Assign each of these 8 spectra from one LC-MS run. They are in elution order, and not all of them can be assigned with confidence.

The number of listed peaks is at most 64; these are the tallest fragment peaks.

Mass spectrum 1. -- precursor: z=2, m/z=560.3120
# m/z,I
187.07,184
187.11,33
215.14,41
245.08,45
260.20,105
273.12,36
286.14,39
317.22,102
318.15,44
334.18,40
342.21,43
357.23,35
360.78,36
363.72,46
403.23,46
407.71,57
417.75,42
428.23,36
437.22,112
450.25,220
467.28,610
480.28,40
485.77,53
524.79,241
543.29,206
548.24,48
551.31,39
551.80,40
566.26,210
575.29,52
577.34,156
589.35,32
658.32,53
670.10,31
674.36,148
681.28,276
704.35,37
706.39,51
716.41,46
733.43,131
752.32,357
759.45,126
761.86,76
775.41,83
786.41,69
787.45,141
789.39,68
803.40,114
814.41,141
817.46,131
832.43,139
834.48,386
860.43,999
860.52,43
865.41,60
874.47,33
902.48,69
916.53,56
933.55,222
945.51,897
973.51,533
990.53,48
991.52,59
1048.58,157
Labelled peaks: 260.20 y2 +LK, 733.43 y6, 834.48 y7 +T, 417.75 y7++, 933.55 y8 +V, 467.28 y8++, 187.07 b2 +GE, 286.14 b3 +V, 860.43 b8, 973.51 b9 +L, 716.41 y6-NH3, 817.46 y7-NH3, 916.53 y8-NH3, 832.43 a8, 945.51 a9, 551.31 precursor-H2O++, 551.80 precursor-NH3++
Candidates, best first:
  GEVTM(+15.99)RAVLK [25%]
  GEVTM(+15.99)RALVK [25%]
  another sequence or form [50%]
The order of two neighbouring residues is in doubt.
Neutral mass: 1118.609 Da
Another precursor seems to contribute: GVDRKEEIADEFDR (3+, m/z 560.27): 428.23 b4, 437.22 y3, 566.26 y4, 681.28 y5, 752.32 y6, 814.41 b7, 865.41 y7

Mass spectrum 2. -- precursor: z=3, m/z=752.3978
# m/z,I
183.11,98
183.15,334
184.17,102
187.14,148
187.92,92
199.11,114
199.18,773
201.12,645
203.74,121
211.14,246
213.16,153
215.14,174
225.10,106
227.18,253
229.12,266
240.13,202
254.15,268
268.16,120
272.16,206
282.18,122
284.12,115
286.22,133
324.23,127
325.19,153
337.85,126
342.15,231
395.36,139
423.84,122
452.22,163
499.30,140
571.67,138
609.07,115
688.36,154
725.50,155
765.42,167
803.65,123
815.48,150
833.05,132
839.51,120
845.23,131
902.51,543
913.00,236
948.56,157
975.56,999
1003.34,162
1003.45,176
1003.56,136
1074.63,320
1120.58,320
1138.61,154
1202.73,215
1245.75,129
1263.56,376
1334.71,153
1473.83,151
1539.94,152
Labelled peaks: 452.22 y3 +YNR, 765.42 y6 +SLI, 975.56 y8 +PL, 1074.63 y9 +V, 1202.73 y10 +K, 1473.83 y13 +DGV, 913.00 y16++ +TSY, 229.12 b2 +EV, 342.15 b3-H2O, 201.12 a2
Candidates, best first:
  EVMATSYDGVKVPLSLIYNR [90%]
Molecular formula: C101H163N25O31S | Species: Chlorobaculum tepidum | Neutral mass: 2254.172 Da

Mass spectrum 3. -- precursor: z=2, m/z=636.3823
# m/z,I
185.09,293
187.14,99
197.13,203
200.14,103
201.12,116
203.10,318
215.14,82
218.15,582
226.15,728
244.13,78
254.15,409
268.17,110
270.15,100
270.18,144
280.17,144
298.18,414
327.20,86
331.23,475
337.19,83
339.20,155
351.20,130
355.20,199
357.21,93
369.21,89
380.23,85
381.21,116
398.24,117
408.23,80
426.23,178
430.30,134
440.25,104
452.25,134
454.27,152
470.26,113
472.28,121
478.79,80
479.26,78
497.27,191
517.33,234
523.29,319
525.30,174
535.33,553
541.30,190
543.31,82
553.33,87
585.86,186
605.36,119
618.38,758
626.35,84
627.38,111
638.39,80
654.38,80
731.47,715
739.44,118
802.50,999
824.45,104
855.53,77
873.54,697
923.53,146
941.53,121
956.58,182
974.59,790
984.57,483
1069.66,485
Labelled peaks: no ion series assigned
Candidates, best first: unidentified
Neutral mass: 1270.750 Da

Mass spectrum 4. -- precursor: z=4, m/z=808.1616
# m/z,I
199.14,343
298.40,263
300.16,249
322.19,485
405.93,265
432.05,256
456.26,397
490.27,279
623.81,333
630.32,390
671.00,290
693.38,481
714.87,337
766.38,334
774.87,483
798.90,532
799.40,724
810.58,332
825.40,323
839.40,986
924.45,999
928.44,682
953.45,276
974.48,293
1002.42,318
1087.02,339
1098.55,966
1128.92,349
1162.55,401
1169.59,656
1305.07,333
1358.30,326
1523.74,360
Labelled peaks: no ion series assigned
Candidates, best first: unidentified
Neutral mass: 3228.617 Da
A peptide near this m/z would explain some peaks: VVEFAHQHDVTVEGELGVLAGIEDEVHATK (4+, m/z 807.91): 199.14 b2, 456.26 y4, 799.40 y7, 928.44 y8, 1098.55 y10, 1169.59 y11

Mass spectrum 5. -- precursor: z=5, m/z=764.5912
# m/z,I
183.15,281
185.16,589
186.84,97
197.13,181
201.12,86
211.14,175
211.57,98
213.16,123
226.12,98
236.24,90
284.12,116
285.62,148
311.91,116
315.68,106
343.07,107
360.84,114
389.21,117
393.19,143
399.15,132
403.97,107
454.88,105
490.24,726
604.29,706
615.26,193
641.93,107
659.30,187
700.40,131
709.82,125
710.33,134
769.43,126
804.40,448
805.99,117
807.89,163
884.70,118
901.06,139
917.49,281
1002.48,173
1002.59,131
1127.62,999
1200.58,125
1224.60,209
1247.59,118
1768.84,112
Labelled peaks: 393.19 y3 +SMR, 490.24 y4 +P, 604.29 y5 +N, 804.40 y7 +SI, 917.49 y8 +I, 1127.62 y10 +PI, 213.16 b2 +VI, 1247.59 b11, 185.16 a2, 183.15 int PI-CO, 197.13 int PV, 201.12 int IS, 211.14 int PI, 284.12 int PGE, 399.15 int DPGE
Candidates, best first:
  VIDPGEDLHRDPWNTPVFQIM(+15.99)SKPIISINPSMR [90%]
Molecular formula: C170H268N46O50S2 | Species: Chlorobaculum tepidum | Neutral mass: 3817.920 Da

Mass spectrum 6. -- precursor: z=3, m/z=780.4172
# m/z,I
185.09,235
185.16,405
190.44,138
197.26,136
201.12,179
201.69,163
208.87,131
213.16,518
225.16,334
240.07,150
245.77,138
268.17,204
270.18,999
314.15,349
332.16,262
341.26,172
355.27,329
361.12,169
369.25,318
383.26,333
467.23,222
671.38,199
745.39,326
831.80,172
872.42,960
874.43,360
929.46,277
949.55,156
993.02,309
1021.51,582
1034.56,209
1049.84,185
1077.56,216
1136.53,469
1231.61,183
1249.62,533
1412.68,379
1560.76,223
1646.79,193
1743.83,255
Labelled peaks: no ion series assigned
Candidates, best first: unassigned
Neutral mass: 2338.230 Da
A peptide near this m/z would explain some peaks: IGVIVLPSFYLDFEGERQQK (3+, m/z 780.09): 270.18 b3, 383.26 b4, 745.39 y6, 874.43 y7, 1021.51 y8, 1136.53 y9, 1249.62 y10, 1412.68 y11, 1743.83 y14

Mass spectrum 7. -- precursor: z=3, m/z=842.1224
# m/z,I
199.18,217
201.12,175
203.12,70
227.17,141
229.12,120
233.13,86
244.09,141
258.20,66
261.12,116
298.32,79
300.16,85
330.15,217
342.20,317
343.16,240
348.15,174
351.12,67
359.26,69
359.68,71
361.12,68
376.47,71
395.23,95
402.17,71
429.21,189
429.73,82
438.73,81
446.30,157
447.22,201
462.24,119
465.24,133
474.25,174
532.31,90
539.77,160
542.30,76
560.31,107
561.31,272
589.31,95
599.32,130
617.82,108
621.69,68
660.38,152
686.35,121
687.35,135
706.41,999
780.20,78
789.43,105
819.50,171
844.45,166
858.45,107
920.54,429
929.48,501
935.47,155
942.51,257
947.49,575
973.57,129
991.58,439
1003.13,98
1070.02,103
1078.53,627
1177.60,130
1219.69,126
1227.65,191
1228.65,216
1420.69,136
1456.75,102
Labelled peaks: 359.26 y3 +VIK, 446.30 y4 +S, 706.41 y6 +PY, 819.50 y7 +I, 920.54 y8 +T, 991.58 y9 +A, 1219.69 y11 +DI, 462.24 b4, 561.31 b5 +V, 660.38 b6 +V, 789.43 b7 +E, 438.73 b8++ +S, 947.49 b9 +A, 474.25 b9++, 1078.53 b10 +M, 539.77 b10++, 1177.60 b11 +V, 589.31 b11++, 617.82 b12++ +G, 1420.69 b14 +AD, 973.57 y9-H2O, 858.45 b8-H2O, 429.73 b8-H2O++, 929.48 b9-H2O, 465.24 b9-H2O++, 201.12 int VE-CO, 229.12 int VE, 233.13 int PY-CO, 244.09 int GAD, 261.12 int PY, 300.16 int ADI, 330.15 int PYS-H2O, 343.16 int VGAD, 348.15 int PYS, 447.22 int PYSV, 560.31 int PYSVI
Candidates, best first:
  NPLHVVESAMVGADIATIPYSVIK [99%]
Molecular formula: C114H186N28O34S | Species: Chlorobaculum tepidum | Neutral mass: 2523.345 Da
Another precursor seems to contribute: LLDIGDIVGVSGFTFK (2+, m/z 840.96): 227.17 b2, 342.20 b3, 395.23 y3, 542.30 y4, 599.32 y5, 686.35 y6

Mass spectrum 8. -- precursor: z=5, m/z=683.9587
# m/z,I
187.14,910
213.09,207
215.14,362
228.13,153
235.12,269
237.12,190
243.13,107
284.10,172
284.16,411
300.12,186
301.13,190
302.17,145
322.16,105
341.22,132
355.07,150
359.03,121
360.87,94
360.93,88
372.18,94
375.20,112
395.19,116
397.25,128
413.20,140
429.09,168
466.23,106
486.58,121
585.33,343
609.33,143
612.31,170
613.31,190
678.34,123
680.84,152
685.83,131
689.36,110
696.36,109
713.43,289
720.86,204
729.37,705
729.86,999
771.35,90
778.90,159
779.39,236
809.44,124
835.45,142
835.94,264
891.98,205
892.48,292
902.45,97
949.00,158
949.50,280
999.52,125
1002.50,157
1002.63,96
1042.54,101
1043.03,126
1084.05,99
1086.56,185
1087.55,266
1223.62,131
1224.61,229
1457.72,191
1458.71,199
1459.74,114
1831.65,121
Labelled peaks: 375.20 y3 +AER, 585.33 y5 +PI, 713.43 y6 +K, 999.52 y9 +GND, 1086.56 y10 +S, 1223.62 y11 +H, 612.31 y11++, 680.84 y12++ +H, 1457.72 y13 +P, 729.37 y13++, 486.58 y13+++, 778.90 y14++ +V, 835.45 y15++ +L, 891.98 y16++ +L, 949.00 y17++ +N, 215.14 b2 +TL, 302.17 b3 +S, 720.86 y13-NH3++, 284.16 b3-H2O, 397.25 b4-H2O, 609.33 b6-H2O, 696.36 b7-H2O, 809.44 b8-H2O, 187.14 a2, 213.09 int PD, 228.13 int NL, 235.12 int PH, 243.13 int IE, 300.12 int PDS, 301.13 int WN, 341.22 int NLL, 372.18 int PHH, 413.20 int SIPD, 729.86 y13++ isotope, 779.39 y14++ isotope, 892.48 y16++ isotope, 949.50 y17++ isotope
Candidates, best first:
  TLSIPDSLIETYWNLLVPHHSGNDKPIAER [90%]
Molecular formula: C154H239N41O47 | Species: Chlorobaculum tepidum | Neutral mass: 3414.757 Da

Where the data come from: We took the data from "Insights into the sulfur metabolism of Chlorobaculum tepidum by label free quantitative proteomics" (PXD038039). The sample was sourced from Chlorobaculum tepidum TLS. Lysis in S-TRAP buffer, TCEP/IAA, S-TRAP digestion, C18 desalting; nanoLC (C18, 45 min gradient for globules, 180 min for cells) on Orbitrap Fusion Lumos, DDA, HCD. Sample details: material: whole cell lysate; time: 40 hours post incubation. Peptides were generated by digestion with trypsin. Method used for fragmentation: HCD.